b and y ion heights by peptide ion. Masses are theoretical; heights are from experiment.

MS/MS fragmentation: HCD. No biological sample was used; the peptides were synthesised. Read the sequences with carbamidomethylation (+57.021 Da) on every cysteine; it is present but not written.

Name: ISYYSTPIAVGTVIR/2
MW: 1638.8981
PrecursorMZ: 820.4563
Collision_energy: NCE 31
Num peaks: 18
175.119 4 y1
201.123 5 b2
288.203 1 y2
364.187 7 b3
387.271 1 y3
463.295 4 y9²⁺
488.319 1 y4
527.250 2 b4
545.341 13 y5
644.409 8 y6
715.446 11 y7
828.530 4 y8
925.583 100 y9
1026.631 18 y10
1113.663 40 y11
1276.726 17 y12
1439.789 4 y13
1526.821 3 y14

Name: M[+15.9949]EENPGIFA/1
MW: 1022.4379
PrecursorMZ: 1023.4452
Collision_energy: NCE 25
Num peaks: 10
237.123 1 y2
277.085 6 b2
406.128 6 b3
504.282 100 y5
520.171 29 b4
617.224 3 b5
618.325 12 y6
674.245 15 b6
787.329 75 b7
934.398 31 b8

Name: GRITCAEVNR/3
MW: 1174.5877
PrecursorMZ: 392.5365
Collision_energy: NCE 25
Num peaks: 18
175.119 11 y1
194.619 3 y3²⁺
214.634 4 b4²⁺
259.140 1 y4²⁺
289.162 29 y2
294.650 12 b5²⁺
327.214 6 b3
330.168 10 b6²⁺
374.674 2 y6²⁺
388.230 100 y3
394.690 4 b7²⁺
428.262 31 b4
501.245 2 b9²⁺
517.273 100 y4
588.310 83 y5
659.329 36 b6
748.341 5 y6
788.372 17 b7

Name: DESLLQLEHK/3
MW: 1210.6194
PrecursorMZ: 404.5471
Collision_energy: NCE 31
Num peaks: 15
147.113 61 y1
207.111 10 y3²⁺
245.077 58 b2
263.653 13 y4²⁺
284.172 72 y2
327.682 5 y5²⁺
332.109 21 b3
384.224 58 y6²⁺
413.214 38 y3
440.766 15 y7²⁺
445.193 4 b4
484.282 28 y8²⁺
526.298 80 y4
654.357 71 y5
767.441 100 y6

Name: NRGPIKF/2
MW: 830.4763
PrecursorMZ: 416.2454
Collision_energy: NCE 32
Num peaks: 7
166.086 19 y1
271.151 14 b2
294.181 17 y2
328.173 28 b3
425.226 8 b4
538.310 100 b5
666.405 19 b6

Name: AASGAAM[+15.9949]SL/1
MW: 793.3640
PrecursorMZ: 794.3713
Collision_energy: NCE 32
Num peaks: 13
143.081 8 b2
219.134 11 y2
230.114 7 b3
287.135 60 b4
358.172 93 b5
366.169 100 y3
429.209 81 b6
437.206 34 y4
508.244 5 y5
565.265 12 y6
576.245 32 b7
652.297 26 y7
663.277 12 b8

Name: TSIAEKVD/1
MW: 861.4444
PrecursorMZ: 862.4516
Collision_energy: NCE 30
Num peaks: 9
189.087 15 b2
302.171 21 b3
361.208 57 y3
373.208 42 b4
490.251 22 y4
502.251 43 b5
561.288 24 y5
630.346 30 b6
729.414 100 b7